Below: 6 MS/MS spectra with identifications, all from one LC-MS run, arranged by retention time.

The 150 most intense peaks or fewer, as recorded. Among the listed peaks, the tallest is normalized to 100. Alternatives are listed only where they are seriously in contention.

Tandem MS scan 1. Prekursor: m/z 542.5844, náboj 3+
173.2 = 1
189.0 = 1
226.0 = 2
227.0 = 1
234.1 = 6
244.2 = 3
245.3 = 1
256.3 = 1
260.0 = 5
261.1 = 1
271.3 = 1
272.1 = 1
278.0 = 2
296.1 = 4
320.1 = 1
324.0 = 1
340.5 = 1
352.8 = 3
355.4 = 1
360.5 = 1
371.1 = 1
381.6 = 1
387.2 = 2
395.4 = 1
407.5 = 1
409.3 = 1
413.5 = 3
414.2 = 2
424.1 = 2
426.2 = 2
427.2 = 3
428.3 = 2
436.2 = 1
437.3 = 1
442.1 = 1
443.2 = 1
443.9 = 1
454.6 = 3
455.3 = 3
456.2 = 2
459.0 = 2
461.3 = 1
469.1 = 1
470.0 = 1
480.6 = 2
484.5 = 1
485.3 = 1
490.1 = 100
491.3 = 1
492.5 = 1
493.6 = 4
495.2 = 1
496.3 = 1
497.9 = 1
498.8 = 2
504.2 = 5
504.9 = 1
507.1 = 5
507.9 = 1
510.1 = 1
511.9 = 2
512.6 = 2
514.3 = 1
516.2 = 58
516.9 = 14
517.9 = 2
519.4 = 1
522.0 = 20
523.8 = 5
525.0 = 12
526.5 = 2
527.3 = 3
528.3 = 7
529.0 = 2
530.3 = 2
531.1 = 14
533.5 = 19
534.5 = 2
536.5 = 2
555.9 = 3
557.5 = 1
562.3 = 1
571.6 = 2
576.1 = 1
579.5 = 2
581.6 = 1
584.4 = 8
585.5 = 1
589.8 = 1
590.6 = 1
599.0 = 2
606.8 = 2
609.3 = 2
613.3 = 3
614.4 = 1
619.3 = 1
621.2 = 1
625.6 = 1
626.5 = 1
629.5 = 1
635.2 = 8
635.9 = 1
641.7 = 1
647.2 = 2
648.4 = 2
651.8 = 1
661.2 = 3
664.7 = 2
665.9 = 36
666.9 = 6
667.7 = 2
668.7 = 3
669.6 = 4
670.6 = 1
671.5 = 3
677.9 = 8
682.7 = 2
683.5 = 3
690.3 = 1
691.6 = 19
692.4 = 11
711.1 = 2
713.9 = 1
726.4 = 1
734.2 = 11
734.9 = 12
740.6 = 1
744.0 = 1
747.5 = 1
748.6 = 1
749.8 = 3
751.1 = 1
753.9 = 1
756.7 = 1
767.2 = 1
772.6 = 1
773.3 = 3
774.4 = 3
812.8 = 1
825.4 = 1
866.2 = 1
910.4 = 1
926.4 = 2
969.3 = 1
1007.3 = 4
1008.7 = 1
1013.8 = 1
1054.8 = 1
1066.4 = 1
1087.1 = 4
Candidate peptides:
* GTHYC[Carbamidomethyl]PHC[Carbamidomethyl]QQLPK [99%]
Elemental formula: C69H104N22O20S2 | Matched intensity: 35% | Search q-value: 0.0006 | Source protein: Formamidopyrimidine-DNA glycosylase (mutM, A0A2T5IQX8) | Precursor neutral mass: 1624.731 Da
Interpreted peaks: y2 (244.2); b3 (296.1); b7 2+ (427.2); y11 3+ (490.1); y8 2+ (504.2); b8 2+ (507.1); y9 2+ (584.4); y5 (613.3); y5 13C (614.4); b10 2+ (635.2); y10 2+ (665.9); b11 2+ (691.6); y11 2+ (734.2); y6 (773.3)

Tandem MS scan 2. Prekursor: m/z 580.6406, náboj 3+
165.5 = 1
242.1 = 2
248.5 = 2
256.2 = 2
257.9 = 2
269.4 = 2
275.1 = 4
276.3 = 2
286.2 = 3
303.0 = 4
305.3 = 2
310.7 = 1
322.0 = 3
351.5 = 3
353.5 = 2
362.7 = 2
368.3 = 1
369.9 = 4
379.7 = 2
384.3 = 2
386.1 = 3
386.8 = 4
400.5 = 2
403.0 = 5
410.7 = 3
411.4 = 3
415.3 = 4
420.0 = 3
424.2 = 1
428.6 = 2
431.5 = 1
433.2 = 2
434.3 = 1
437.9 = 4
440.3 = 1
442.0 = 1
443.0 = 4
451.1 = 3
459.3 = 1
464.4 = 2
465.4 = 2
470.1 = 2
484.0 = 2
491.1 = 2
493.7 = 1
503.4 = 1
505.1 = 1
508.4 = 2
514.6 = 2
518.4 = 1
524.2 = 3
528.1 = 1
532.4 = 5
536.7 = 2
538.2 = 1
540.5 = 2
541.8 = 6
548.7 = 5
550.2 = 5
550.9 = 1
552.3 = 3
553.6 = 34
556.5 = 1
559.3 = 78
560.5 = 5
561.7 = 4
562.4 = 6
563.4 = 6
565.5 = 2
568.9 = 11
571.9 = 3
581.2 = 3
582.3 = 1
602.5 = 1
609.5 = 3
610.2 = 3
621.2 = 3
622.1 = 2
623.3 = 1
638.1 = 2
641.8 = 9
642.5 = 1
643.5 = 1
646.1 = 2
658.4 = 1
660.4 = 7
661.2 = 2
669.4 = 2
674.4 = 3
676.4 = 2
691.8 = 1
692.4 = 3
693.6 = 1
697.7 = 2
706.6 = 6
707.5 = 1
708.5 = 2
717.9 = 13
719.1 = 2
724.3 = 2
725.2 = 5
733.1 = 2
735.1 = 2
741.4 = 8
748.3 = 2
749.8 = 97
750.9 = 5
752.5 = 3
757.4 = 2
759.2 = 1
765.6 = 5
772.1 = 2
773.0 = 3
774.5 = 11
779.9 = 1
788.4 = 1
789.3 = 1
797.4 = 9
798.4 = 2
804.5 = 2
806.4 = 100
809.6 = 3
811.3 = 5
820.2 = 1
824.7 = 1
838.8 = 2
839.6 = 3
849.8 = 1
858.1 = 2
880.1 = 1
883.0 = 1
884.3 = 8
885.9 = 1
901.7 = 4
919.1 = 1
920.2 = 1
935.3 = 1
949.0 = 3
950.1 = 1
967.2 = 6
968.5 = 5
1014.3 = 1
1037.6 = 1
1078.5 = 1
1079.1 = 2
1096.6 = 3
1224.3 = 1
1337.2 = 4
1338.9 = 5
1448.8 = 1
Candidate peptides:
* KLSEYAM[Oxidation]QLQEKQK [99%]
Elemental formula: C75H126N20O25S | Matched intensity: 33% | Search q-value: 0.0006 | Source protein: Small ribosomal subunit protein uS4 (rpsD, A0A2T5IR70) | Precursor neutral mass: 1738.900 Da
Interpreted peaks: b2 (242.1); y2 (275.1); b5 (621.2); y10 2+ (641.8); b6 (692.4); y12 2+ (749.8); b13 2+ or y13-H2O 2+ (797.4); y13 2+ (806.4); b8 (967.2)

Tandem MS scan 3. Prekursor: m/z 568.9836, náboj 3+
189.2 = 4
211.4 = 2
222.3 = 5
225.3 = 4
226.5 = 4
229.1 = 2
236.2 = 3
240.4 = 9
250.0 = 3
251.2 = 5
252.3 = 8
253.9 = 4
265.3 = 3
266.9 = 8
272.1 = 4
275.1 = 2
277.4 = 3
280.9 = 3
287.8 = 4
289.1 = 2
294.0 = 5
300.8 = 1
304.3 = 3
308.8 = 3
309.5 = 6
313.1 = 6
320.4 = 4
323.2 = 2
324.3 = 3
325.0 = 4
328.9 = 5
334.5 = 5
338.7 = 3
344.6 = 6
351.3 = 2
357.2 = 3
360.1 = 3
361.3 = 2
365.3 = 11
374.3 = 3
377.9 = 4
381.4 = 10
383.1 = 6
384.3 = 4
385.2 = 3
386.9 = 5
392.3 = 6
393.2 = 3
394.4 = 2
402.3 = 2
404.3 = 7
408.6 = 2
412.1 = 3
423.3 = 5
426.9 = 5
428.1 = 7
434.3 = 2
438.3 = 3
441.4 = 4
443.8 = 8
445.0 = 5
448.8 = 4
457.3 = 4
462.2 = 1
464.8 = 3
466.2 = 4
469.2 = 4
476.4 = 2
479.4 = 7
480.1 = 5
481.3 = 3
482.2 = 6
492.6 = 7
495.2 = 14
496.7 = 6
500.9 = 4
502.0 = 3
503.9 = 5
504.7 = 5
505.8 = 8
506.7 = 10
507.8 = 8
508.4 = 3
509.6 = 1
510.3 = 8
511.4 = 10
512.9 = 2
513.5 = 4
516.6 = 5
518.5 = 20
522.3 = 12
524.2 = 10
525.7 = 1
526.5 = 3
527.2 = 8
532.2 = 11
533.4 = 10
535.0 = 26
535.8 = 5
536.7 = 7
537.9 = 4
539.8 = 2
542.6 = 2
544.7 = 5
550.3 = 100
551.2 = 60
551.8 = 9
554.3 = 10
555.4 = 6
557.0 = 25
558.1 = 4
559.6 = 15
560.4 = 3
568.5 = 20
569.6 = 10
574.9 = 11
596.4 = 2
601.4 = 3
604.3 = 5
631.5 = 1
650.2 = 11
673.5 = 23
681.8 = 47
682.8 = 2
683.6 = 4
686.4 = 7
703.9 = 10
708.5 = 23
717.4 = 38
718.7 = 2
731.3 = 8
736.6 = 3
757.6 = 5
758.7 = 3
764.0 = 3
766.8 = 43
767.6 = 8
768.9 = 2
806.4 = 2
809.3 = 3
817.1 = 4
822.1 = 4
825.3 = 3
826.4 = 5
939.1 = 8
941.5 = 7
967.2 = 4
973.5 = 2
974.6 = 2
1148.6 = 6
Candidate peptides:
* ATVATIFGQEVADKVR [99%]
Elemental formula: C75H125N21O24 | Matched intensity: 25% | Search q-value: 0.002 | Source protein: Triosephosphate isomerase (tpiA, A0A2T5IN60) | Precursor neutral mass: 1703.929 Da
Interpreted peaks: b3 (272.1); b8 2+ (381.4); y3 (402.3); b11-H2O 2+ (550.3); b11 2+ (559.6); y10 2+ (574.9); y12 2+ (681.8); y13 2+ (717.4); y14 2+ (766.8); y10 (1148.6)

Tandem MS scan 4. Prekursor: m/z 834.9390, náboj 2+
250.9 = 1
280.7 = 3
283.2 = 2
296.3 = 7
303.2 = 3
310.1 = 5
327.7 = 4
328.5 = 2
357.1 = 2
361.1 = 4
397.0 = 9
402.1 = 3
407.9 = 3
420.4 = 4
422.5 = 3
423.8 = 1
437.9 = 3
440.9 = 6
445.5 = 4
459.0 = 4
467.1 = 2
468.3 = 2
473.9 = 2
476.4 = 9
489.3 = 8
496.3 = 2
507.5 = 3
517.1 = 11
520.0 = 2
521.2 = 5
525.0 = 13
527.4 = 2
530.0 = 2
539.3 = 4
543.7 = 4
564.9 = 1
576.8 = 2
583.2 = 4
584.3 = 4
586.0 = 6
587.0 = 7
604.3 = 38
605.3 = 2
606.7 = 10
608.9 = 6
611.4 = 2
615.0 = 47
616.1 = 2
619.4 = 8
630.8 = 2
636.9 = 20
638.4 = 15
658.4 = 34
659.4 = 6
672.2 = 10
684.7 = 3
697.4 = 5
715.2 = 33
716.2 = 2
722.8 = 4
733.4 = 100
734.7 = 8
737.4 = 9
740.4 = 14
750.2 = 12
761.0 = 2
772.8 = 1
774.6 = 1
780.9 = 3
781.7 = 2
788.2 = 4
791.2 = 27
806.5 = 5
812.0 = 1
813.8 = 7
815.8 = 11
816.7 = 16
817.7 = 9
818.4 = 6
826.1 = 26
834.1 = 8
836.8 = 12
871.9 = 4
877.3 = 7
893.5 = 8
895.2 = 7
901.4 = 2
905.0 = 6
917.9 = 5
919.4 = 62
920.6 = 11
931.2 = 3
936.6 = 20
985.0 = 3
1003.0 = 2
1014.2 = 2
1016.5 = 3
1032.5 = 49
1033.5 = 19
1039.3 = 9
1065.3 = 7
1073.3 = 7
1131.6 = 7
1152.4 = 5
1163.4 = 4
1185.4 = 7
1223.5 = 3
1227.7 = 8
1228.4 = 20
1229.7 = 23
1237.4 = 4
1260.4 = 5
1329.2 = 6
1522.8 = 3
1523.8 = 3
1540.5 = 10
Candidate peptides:
* [Gln->pyro-Glu]-QIESPVLWEDSVRK [99%]
Elemental formula: C75H117N19O24 | Matched intensity: 46% | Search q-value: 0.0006 | Source protein: Malonyl CoA-acyl carrier protein transacylase (C8U37_10976, A0A2T5IKG3) | Precursor neutral mass: 1667.863 Da
Interpreted peaks: y2 (303.2); y3 (402.1); y4 (489.3); y8 2+ (517.1); b5-NH3 (521.2); y5 (604.3); y5 13C (605.3); y10 2+ (615.0); b6-H2O (619.4); y11 2+ (658.4); y6 (733.4); b7 (750.2); precursor-H2O 2+ (826.1); y7 (919.4); b8 (936.6); y8 (1032.5); y8 13C (1033.5); y9 (1131.6); b10-NH3 (1163.4); y10 (1228.4); b13 (1522.8); b13 13C (1523.8)

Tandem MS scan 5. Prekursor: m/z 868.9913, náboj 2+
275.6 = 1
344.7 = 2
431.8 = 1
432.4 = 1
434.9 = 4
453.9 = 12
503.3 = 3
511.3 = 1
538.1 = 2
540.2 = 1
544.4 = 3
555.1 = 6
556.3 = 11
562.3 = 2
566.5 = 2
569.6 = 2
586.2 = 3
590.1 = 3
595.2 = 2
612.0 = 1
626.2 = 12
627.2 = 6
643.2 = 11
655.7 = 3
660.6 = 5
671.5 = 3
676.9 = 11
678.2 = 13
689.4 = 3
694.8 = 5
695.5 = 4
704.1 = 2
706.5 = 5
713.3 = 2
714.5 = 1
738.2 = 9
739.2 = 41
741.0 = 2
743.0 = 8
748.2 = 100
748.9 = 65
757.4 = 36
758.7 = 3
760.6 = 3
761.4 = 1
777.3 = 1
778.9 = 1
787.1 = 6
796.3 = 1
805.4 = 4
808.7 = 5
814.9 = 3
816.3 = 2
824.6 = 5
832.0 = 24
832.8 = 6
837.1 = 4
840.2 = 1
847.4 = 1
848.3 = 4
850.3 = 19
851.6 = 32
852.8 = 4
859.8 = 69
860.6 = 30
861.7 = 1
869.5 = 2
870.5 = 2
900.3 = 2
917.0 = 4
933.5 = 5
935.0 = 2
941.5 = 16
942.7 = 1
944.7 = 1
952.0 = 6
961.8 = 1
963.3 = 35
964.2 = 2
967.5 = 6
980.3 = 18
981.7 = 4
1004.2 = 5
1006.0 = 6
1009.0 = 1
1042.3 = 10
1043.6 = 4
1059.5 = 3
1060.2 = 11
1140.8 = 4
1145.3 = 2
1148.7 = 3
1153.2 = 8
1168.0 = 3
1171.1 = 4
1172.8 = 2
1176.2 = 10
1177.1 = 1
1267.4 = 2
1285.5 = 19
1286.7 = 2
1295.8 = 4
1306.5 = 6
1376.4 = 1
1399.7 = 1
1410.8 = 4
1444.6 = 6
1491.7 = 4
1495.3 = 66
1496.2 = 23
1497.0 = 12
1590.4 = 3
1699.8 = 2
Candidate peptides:
* QIPINETAIPVEWVK [99%]
Elemental formula: C81H129N19O23 | Matched intensity: 52% | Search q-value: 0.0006 | Source protein: Branched-chain amino acid aminotransferase (C8U37_12511, A0A2T5IAU0) | Precursor neutral mass: 1735.968 Da
Interpreted peaks: y10 2+ (586.2); y5-NH3 or y11 2+ (643.2); b6-H2O (676.9); b6-NH3 (678.2); y6-H2O or y13-H2O 2+ (739.2); y13 2+ (748.2); y6 (757.4); b8-NH3 (850.3); precursor-H2O 2+ (859.8); y8 (941.5); b9-NH3 (963.3); b9-NH3 13C (964.2); b9 (980.3); y9 (1042.3); b10-H2O (1059.5); b10-NH3 (1060.2); y11 (1285.5); b13 (1491.7); y13 (1495.3); y13 13C (1496.2)

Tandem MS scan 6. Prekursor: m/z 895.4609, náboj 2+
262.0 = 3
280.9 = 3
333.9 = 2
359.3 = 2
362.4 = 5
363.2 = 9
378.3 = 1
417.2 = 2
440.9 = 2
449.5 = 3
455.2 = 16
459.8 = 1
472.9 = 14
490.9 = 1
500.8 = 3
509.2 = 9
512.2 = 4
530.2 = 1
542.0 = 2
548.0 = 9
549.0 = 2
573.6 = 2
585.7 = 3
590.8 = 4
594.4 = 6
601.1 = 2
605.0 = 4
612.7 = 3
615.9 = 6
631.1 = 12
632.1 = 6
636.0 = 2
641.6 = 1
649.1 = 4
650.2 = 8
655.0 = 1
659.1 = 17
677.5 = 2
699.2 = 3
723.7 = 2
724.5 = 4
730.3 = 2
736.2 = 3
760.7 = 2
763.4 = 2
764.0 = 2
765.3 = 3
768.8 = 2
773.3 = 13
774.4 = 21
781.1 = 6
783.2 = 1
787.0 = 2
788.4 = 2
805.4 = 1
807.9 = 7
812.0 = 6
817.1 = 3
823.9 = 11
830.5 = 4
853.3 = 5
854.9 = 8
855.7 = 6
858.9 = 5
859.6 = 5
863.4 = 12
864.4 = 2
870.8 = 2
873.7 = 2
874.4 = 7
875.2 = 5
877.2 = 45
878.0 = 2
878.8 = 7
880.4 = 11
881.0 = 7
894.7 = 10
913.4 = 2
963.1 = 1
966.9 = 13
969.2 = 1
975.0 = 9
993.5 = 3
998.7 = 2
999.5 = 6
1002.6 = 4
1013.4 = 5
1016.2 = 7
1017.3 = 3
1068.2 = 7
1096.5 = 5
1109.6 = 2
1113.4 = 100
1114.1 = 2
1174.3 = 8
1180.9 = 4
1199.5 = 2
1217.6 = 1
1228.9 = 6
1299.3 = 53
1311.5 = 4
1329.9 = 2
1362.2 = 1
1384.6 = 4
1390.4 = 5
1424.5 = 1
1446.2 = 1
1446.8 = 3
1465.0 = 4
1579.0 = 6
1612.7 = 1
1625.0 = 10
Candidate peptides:
* ELTM[Oxidation]WPNESIIELAK [99%]
Elemental formula: C80H128N18O26S | Matched intensity: 33% | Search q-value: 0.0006 | Source protein: Pyruvate formate-lyase-activating enzyme (C8U37_10828, A0A2T5IKW2) | Precursor neutral mass: 1788.907 Da
Interpreted peaks: b4-H2O (472.9); a5 (649.1); y11 2+ (650.2); b5-H2O (659.1); y7 (773.3); y13 2+ or b6 (774.4); y10-NH3 (1096.5); y10 (1113.4); b10-H2O (1199.5); y11 (1299.3)

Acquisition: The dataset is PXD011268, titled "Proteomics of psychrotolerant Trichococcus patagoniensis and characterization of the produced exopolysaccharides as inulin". Source organism: Trichococcus patagoniensis. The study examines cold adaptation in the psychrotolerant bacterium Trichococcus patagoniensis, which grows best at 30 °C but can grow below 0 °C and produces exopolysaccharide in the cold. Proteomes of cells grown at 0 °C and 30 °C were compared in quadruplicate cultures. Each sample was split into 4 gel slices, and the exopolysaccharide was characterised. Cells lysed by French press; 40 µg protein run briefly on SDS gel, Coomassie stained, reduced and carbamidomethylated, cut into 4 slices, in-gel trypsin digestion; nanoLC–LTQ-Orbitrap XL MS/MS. Sample conditions: strain: DSM 18806T; material: cells; treatment: growth at 30 °C; extract: French press lysate, in-gel tryptic digest; fraction: gel slice c. Protease: trypsin. The experiment used CID for fragmentation. Expect fragment mass errors of up to 0.5 m/z.